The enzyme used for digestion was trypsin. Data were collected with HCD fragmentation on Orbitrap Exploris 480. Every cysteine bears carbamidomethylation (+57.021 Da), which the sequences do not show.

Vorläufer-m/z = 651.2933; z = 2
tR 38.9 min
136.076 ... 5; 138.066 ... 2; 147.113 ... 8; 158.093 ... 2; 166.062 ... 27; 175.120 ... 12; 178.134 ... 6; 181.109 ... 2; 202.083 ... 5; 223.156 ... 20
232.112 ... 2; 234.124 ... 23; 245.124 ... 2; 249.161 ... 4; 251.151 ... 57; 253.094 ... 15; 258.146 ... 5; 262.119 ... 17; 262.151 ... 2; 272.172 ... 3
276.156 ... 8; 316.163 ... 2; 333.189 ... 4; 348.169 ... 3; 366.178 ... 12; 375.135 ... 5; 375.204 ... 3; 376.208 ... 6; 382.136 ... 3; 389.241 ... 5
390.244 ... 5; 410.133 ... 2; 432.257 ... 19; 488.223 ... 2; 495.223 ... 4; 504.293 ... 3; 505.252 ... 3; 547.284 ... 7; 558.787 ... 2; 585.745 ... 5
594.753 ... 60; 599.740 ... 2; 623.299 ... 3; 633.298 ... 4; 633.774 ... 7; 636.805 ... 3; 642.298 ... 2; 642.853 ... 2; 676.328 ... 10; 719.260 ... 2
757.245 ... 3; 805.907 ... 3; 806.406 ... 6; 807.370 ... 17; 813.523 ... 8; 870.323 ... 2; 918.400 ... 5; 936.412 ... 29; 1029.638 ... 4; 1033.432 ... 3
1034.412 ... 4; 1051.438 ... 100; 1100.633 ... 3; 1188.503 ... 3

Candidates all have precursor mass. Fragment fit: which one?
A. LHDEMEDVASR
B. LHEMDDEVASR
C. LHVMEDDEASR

Option A. Matched b and y fragment ions: 14 for A, 10 for B and 7 for C.

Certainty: 99%
Fragment matches: 175.120: y1, 262.151: y2, 333.189: y3, 432.257: y4, 547.284: y5, 676.328: y6, 807.370: y7, 936.412: y8, 1051.438: y9, 1188.503: y10, 594.753: y10^2, 251.151: b2, 366.178: b3, 495.223: b4, 158.093: y1-17, 245.124: y2-17, 316.163: y3-17, 918.400: y8-18, 1033.432: y9-18, 1034.412: y9-17, 585.745: y10-18^2, 348.169: b3-18, 223.156: a2, 253.094: internal HD, 258.146: internal VAS, 382.136: internal HDE